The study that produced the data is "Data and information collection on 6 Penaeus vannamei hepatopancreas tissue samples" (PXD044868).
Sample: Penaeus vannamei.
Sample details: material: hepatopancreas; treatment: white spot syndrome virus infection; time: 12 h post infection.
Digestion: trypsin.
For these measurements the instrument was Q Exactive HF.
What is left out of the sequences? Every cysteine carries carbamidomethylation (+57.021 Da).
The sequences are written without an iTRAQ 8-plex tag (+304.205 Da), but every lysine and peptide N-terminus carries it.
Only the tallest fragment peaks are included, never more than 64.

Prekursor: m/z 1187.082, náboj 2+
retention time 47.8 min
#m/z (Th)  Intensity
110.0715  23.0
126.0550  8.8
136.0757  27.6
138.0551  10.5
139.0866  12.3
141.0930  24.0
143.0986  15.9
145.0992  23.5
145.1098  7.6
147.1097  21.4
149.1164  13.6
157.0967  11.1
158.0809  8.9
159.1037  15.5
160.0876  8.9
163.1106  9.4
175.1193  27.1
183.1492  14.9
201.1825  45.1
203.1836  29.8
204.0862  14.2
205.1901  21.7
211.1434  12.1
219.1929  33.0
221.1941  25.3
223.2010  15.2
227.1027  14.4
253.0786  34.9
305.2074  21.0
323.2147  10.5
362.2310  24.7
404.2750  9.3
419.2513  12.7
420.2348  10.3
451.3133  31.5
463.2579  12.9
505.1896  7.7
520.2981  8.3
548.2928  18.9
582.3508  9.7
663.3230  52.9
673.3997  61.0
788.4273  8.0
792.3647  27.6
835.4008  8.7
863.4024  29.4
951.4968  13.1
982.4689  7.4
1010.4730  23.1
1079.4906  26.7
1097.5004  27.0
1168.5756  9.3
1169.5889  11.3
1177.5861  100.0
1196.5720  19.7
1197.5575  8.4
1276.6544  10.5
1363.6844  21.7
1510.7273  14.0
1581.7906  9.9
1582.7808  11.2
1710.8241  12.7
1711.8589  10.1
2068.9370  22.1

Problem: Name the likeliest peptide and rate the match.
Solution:
1. GGEDEAFSVPEYDLNLSAR | 99%

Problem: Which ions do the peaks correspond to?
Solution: imm. Y 136.0757; y1 175.1193; internal PE 227.1027; b1 362.2310; b2 419.2513; internal PEYD 505.1896; a3 520.2981; b3 548.2928; b4 663.3230; y6 673.3997; y7 788.4273; b5 792.3647; b6 863.4024; y8 951.4968; b7 1010.4730; b8-18 1079.4906; b8 1097.5004; a9 1168.5756; a9 13C 1169.5889; y10 1177.5861; b9 1196.5720; y11 1276.6544; y12 1363.6844; y14 1581.7906; y14 13C 1582.7808; y15 1710.8241

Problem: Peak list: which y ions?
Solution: y1, y6, y7, y8, y10, y11, y12, y14 and y15.

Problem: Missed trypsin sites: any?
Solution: No, none.

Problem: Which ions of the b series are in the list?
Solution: b1, b2, b3, b4, b5, b6, b7, b8 and b9.